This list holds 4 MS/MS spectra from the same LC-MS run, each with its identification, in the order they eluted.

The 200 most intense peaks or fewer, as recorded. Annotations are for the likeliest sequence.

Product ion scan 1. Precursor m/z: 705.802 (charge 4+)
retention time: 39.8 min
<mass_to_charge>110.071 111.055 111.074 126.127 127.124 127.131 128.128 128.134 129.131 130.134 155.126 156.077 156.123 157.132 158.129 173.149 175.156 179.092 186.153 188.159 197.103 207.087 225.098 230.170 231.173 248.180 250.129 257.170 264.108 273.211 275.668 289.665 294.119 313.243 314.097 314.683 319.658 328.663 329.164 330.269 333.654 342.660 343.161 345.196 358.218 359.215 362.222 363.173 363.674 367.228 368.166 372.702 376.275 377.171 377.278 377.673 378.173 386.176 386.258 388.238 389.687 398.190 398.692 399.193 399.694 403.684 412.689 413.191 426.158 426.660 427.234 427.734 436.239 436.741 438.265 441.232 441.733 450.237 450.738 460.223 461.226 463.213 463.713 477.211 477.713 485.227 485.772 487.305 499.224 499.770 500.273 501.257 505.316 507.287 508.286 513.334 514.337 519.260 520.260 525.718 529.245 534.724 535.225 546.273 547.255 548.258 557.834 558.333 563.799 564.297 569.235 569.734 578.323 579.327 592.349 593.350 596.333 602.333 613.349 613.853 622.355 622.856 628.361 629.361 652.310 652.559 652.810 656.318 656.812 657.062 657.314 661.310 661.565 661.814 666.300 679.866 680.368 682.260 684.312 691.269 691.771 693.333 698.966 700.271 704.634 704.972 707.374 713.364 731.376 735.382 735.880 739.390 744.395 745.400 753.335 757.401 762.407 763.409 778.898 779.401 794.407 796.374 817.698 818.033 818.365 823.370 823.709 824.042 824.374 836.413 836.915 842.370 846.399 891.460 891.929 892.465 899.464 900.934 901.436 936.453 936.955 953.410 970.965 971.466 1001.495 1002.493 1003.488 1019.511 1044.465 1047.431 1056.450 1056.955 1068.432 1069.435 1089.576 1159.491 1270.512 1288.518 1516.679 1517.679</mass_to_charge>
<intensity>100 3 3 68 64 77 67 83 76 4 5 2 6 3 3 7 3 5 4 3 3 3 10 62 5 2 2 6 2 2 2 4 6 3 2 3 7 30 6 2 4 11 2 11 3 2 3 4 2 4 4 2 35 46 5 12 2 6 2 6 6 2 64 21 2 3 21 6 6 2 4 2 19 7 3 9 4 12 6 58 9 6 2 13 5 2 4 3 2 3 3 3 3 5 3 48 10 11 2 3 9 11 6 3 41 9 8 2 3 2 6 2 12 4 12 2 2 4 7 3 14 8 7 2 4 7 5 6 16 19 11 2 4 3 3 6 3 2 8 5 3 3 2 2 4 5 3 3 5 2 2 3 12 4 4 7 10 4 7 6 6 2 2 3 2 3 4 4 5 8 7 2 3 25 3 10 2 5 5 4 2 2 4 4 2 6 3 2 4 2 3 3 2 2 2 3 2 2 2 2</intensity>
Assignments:
y(1) +K(+229.16)	376.275
y(2) +H	513.334
y(2)^2	257.170
y(3) +D	628.361
y(3)^2	314.683
y(4) +E	757.401
y(5)^2 +K(+229.16)	557.834
y(6)^2 +E	622.355
y(7)^2 +D	679.866
y(8)^2 +E	744.395
y(14)^4	569.235
b(1) +(+229.16)-D	345.196
b(2) +D	460.223
b(3) +S	547.255
b(4) +H	684.312
b(4)^2	342.660
b(5)^2 +S(+79.97)	426.158
y(4)-H2O	739.390
y(6)-H2O^2	613.349
y(8)-H2O^2	735.382
y(9)-H3PO4^2	778.898
y(10)-H3PO4^2	836.413
y(11)-H3PO4^2	900.934
y(12)-H3PO4^2	936.453
b(3)-H2O	529.245
b(4)-H2O	666.300
b(4)-H2O^2	333.654
b(5)-H3PO4	753.335
b(5)-H3PO4^2	377.171
b(6)-H3PO4^2	412.689
b(7)-H3PO4	953.410
b(7)-H3PO4^2	477.211
b(8)-H3PO4	1068.432
b(8)-H3PO4^2	534.724
a(3)	519.260
a(4)	656.318
internal SH-CO	197.103
internal SH-H2O	207.087
internal SH	225.098
internal EK(+229.16)	487.305
internal DEK(+229.16)	602.333
internal EDEK(+229.16)	731.376
imm H	110.071
tag ion	230.170
tag reporter	126.127
tag reporter	127.124
tag reporter	127.131
tag reporter	128.128
tag reporter	128.134
tag reporter	129.131
tag reporter	130.134
imm H iso1	111.074
tag ion iso1	231.173
b(4)^2 iso1	343.161
y(1) iso1	377.278
b(5)-H3PO4^2 iso1	377.673
b(5)-H3PO4^2 iso2	378.173
b(6)-H3PO4^2 iso1	413.191
b(5)^2 iso1	426.660
b(2) iso1	461.226
b(7)-H3PO4^2 iso1	477.713
y(2) iso1	514.337
a(3) iso1	520.260
b(8)-H3PO4^2 iso1	535.225
b(3) iso1	548.258
y(5)^2 iso1	558.333
y(6)-H2O^2 iso1	613.853
y(6)^2 iso1	622.856
y(3) iso1	629.361
y(7)^2 iso1	680.368
y(8)-H2O^2 iso1	735.880
y(9)-H3PO4^2 iso1	779.401
y(10)-H3PO4^2 iso1	836.915
y(11)-H3PO4^2 iso1	901.436
y(12)-H3PO4^2 iso1	936.955
b(8)-H3PO4 iso1	1069.435
Sequence: (+229.16)-DDSHS(+79.97)AEDS(+79.97)EDEK(+229.16)EDHK(+229.16) [99%]
Molecular formula: C100[13C]12H175N26[15N]3O51P2; Backbone bonds with an ion: 13 of 16; Order not fixed by the main ion series: A6-S9

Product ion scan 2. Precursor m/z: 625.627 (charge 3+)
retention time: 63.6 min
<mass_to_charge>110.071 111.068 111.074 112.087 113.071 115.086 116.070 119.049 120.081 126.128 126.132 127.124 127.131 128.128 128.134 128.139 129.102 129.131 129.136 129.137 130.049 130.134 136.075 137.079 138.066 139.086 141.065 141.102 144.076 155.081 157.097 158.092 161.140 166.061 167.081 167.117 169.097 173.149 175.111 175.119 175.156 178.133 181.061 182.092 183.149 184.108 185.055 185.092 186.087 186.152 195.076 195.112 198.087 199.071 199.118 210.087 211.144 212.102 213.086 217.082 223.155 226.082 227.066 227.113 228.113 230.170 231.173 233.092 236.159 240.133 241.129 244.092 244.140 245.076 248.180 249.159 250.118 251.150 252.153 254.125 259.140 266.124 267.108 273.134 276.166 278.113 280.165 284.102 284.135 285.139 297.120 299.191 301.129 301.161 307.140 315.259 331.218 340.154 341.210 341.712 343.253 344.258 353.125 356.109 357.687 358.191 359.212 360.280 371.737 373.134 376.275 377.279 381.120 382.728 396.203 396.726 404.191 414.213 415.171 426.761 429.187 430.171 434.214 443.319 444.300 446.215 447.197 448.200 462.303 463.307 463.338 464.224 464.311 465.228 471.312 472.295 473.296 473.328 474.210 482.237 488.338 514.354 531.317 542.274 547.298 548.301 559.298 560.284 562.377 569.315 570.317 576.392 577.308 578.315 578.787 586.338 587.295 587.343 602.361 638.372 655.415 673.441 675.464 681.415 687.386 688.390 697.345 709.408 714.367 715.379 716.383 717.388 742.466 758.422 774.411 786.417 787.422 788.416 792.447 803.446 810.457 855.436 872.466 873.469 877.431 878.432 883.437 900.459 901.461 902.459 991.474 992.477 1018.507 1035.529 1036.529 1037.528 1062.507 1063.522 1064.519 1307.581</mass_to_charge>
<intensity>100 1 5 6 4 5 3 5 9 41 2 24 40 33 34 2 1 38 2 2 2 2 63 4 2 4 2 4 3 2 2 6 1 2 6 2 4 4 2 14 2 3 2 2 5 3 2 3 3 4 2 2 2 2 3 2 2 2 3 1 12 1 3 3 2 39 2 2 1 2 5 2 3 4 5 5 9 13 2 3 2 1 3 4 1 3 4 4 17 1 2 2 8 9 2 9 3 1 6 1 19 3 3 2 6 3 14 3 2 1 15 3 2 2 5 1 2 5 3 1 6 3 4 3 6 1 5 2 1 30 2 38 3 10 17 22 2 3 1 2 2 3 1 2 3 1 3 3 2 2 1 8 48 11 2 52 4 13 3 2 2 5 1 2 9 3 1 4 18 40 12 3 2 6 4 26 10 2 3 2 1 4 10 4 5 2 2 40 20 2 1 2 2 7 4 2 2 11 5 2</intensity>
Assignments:
y(1) +R	175.119
b(1) +(+229.16)-L	343.253
b(2) +Q	471.312
b(3) +D	586.338
b(4) +E	715.379
b(5) +A	786.417
b(6) +N	900.459
b(7) +Y	1063.522
y(1)-NH3	158.092
y(2)-H3PO4	244.140
y(3)-H3PO4	301.161
y(4)-H3PO4	464.224
y(5)-H3PO4	577.308
y(6)-H3PO4	714.367
y(6)-H3PO4^2	357.687
y(7)-H3PO4	877.431
y(8)-H3PO4	991.474
y(9)-H3PO4	1062.507
b(3)-NH3	569.315
b(6)-NH3	883.437
a(1)	315.259
a(2)	443.319
a(4)	687.386
a(5)	758.422
a(6)	872.466
a(7)	1035.529
internal AN	186.087
internal DE-CO	217.082
internal HL-CO	223.155
internal DE-H2O	227.066
internal QD	244.092
internal DE	245.076
internal NY-CO	250.118
internal HL	251.150
internal YH-CO	273.134
internal NY	278.113
internal YH	301.129
internal QDE	373.134
internal YHL	414.213
internal NYH	415.171
imm H	110.071
imm R-NH3	112.087
imm Y	136.075
tag ion	230.170
tag reporter	126.128
tag reporter	126.132
tag reporter	127.124
tag reporter	127.131
tag reporter	128.128
tag reporter	128.134
tag reporter	128.139
tag reporter	129.131
tag reporter	129.136
tag reporter	129.137
tag reporter	130.134
imm H iso1	111.074
imm Y iso1	137.079
tag ion iso1	231.173
internal HL iso1	252.153
b(1) iso1	344.258
y(6)-H3PO4^2 iso1	358.191
y(4)-H3PO4 iso1	465.228
b(3)-NH3 iso1	570.317
y(5)-H3PO4 iso1	578.315
b(3) iso1	587.343
a(4) iso1	688.390
b(4) iso1	716.383
b(4) iso2	717.388
b(5) iso1	787.422
a(6) iso1	873.469
y(7)-H3PO4 iso1	878.432
b(6) iso1	901.461
b(6) iso2	902.459
a(7) iso1	1036.529
a(7) iso2	1037.528
b(7) iso1	1064.519
Sequence: (+229.16)-LQDEANYHLYGS(+79.97)R [99%]
Molecular formula: C76[13C]4H121N21[15N]O28P; Backbone bonds with an ion: 8 of 12; Order not fixed by the main ion series: H8-S12

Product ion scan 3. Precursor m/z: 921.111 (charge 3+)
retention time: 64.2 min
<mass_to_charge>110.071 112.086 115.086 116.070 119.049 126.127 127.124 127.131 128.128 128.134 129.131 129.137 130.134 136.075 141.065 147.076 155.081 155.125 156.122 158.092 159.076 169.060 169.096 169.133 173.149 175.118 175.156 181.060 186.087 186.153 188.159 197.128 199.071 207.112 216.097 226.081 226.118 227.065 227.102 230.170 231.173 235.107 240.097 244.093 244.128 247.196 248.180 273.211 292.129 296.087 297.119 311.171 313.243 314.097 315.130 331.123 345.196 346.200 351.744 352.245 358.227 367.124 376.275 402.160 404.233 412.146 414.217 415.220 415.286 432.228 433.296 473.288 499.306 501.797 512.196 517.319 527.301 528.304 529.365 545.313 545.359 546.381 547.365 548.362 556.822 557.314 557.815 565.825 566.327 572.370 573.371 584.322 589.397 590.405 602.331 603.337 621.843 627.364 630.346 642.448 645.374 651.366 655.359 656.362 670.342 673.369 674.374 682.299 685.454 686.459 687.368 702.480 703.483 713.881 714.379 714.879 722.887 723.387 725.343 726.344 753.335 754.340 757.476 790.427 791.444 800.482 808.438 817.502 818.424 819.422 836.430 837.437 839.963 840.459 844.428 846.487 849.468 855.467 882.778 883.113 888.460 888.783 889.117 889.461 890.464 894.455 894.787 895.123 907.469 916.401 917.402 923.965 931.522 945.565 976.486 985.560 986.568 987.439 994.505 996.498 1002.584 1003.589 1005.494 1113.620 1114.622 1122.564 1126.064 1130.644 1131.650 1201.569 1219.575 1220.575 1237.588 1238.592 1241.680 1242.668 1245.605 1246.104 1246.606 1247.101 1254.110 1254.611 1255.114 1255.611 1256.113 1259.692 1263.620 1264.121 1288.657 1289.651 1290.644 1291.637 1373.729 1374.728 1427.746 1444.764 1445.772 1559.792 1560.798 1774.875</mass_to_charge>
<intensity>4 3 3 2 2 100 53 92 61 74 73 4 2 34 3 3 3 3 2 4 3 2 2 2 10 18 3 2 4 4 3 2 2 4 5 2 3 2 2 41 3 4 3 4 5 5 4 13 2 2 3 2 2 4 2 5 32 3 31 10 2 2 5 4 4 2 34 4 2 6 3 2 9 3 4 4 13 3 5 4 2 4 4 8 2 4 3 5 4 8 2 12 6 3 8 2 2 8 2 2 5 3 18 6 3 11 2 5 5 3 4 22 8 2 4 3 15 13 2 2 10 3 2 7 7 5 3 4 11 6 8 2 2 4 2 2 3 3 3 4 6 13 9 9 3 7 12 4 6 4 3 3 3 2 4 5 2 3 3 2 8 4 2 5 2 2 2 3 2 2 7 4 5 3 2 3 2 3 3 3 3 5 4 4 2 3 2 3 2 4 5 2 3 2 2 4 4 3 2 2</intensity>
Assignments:
y(1) +R	175.118
y(3) +GK(+229.16)	589.397
y(4) +L	702.480
y(4)^2	351.744
y(5) +D	817.502
y(6) +Q	945.565
y(6)^2	473.288
y(7) +G	1002.584
y(7)^2	501.797
y(8) +Q	1130.644
y(8)^2	565.825
y(9) +E	1259.692
y(9)^2	630.346
y(10) +N	1373.729
y(10)^2	687.368
y(11) +A	1444.764
y(11)^2	722.887
y(12) +D	1559.792
y(13)^2 +Q	844.428
y(14) +S	1774.875
b(1) +(+229.16)-D	345.196
b(2) +S(+79.97)	512.196
b(4) +LG	682.299
b(5) +A	753.335
b(6) +Y	916.401
b(7) +A	987.439
y(1)-NH3	158.092
y(3)-NH3	572.370
y(4)-NH3	685.454
y(5)-NH3	800.482
y(7)-NH3	985.560
y(8)-NH3	1113.620
y(8)-H2O^2	556.822
y(8)-NH3^2	557.314
y(9)-H2O	1241.680
y(9)-NH3	1242.668
y(11)-NH3	1427.746
y(11)-H2O^2	713.881
y(11)-NH3^2	714.379
b(2)-H3PO4	414.217
b(3)-H3PO4	527.301
b(4)-H3PO4	584.322
b(5)-H3PO4	655.359
b(6)-H3PO4	818.424
b(8)-H3PO4	976.486
b(10)-H3PO4	1219.575
a(5)	725.343
internal AS-H2O	141.065
internal AS	159.076
internal AN	186.087
internal AY-CO	207.112
internal SQ	216.097
internal AY	235.107
internal QD	244.093
internal GAY	292.129
internal QDA	315.130
internal SQD	331.123
internal ASQD	402.160
internal GK(+229.16)	415.286
imm R-NH3	112.086
imm Y	136.075
tag ion	230.170
tag reporter	126.127
tag reporter	127.124
tag reporter	127.131
tag reporter	128.128
tag reporter	128.134
tag reporter	129.131
tag reporter	129.137
tag reporter	130.134
tag ion iso1	231.173
b(1) iso1	346.200
y(4)^2 iso1	352.245
b(2)-H3PO4 iso1	415.220
b(3)-H3PO4 iso1	528.304
y(8)-NH3^2 iso1	557.815
y(8)^2 iso1	566.327
y(3)-NH3 iso1	573.371
y(3) iso1	590.405
b(5)-H3PO4 iso1	656.362
y(4)-NH3 iso1	686.459
y(4) iso1	703.483
y(11)-NH3^2 iso1	714.879
y(11)^2 iso1	723.387
a(5) iso1	726.344
b(5) iso1	754.340
b(6)-H3PO4 iso1	819.422
b(6) iso1	917.402
y(7)-NH3 iso1	986.568
y(7) iso1	1003.589
y(8)-NH3 iso1	1114.622
y(8) iso1	1131.650
b(10)-H3PO4 iso1	1220.575
y(10) iso1	1374.728
y(11) iso1	1445.772
y(12) iso1	1560.798
Sequence: (+229.16)-DS(+79.97)LGAYASQDANEQGQDLGK(+229.16)R [95%]
Molecular formula: C106[13C]8H184N31[15N]2O44P; Backbone bonds with an ion: 18 of 20; Order not fixed by the main ion series: L3-G4, G19-K20

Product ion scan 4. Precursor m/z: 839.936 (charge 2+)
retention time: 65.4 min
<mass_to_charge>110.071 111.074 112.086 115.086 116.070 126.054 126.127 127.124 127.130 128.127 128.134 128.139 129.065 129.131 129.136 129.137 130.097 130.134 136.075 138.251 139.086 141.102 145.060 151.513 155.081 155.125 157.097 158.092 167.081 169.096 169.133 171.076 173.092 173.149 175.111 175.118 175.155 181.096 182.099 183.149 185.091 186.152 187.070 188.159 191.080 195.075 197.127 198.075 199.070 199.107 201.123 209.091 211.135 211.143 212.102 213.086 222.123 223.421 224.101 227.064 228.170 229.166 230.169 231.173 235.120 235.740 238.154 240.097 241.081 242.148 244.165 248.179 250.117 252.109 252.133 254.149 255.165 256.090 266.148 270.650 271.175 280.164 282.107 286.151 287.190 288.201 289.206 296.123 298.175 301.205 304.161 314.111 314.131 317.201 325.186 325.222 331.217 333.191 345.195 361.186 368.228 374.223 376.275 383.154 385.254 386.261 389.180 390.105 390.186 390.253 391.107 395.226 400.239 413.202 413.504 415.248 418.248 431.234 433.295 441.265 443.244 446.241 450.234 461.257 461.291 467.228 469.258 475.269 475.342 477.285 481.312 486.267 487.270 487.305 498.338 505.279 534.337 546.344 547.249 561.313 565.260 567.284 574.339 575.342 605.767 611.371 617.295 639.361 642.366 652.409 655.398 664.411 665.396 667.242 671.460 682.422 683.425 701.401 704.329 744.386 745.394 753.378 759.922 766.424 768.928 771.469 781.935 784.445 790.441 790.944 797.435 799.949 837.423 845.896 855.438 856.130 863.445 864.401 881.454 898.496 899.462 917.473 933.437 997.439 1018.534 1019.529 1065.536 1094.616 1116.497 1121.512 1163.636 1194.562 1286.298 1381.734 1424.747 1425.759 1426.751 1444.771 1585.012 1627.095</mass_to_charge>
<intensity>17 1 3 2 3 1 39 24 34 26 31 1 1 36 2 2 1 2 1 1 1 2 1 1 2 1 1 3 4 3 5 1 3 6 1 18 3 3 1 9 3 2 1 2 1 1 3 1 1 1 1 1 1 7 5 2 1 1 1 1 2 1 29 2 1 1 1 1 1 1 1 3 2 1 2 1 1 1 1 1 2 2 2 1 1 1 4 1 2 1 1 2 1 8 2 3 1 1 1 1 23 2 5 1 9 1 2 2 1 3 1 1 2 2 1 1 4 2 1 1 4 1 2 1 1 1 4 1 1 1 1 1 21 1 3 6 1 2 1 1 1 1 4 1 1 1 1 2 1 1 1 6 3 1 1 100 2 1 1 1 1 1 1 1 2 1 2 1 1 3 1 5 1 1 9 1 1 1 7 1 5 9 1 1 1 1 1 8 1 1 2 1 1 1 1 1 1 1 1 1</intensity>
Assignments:
y(1) +R	175.118
y(2) +I	288.201
y(3) +P	385.254
y(4) +I	498.338
y(6) +PS	682.422
y(8) +TD	898.496
y(10) +PV	1094.616
b(1) +(+229.16)-S	317.201
b(2) +T	418.248
b(7)	997.439
y(1)-NH3	158.092
y(2)-NH3	271.175
y(3)-NH3	368.228
y(4)-NH3	481.312
y(6)-H2O	664.411
y(6)-NH3	665.396
y(11)-H3PO4	1163.636
b(2)-H2O	400.239
b(3)-H3PO4	487.270
b(6)-H3PO4	784.445
b(6)-H2O	864.401
b(7)-H3PO4	899.462
a(1)	289.206
a(2)	390.253
prec-H3PO4^2	790.944
internal PS-CO	157.097
internal PS-H2O	167.081
internal PV-CO	169.133
internal IP-CO	183.149
internal PS	185.091
internal PV	197.127
internal VT	201.123
internal IP	211.143
internal DP	213.086
internal PVT-H2O	280.164
internal TDP-H2O	296.123
internal PVT	298.175
internal TDP	314.131
internal PSIP	395.226
internal PVTD	413.202
imm R-NH3	112.086
tag ion	230.169
tag reporter	126.127
tag reporter	127.124
tag reporter	127.130
tag reporter	128.127
tag reporter	128.134
tag reporter	128.139
tag reporter	129.131
tag reporter	129.136
tag reporter	129.137
tag reporter	130.134
tag ion iso1	231.173
y(3) iso1	386.261
y(6) iso1	683.425
Sequence: (+229.16)-STS(+79.97)PVTDPSIPIR [95%]
Molecular formula: C67[13C]4H121N17[15N]O26P; Backbone bonds with an ion: 9 of 12; Order not fixed by the main ion series: P4-V5, T6-D7, P8-S9

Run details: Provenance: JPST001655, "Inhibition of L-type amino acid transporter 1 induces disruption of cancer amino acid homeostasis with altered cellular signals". Biological source: Homo sapiens. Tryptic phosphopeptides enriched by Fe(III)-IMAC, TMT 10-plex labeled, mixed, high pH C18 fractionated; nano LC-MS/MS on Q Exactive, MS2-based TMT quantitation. The sample: material: biliary tract cancer cells; strain: KKU-100; time: 15 min; extract: Fe(III)-IMAC phosphopeptide enrichment. The peptides come from proteins digested with trypsin. Instrument used: Q Exactive.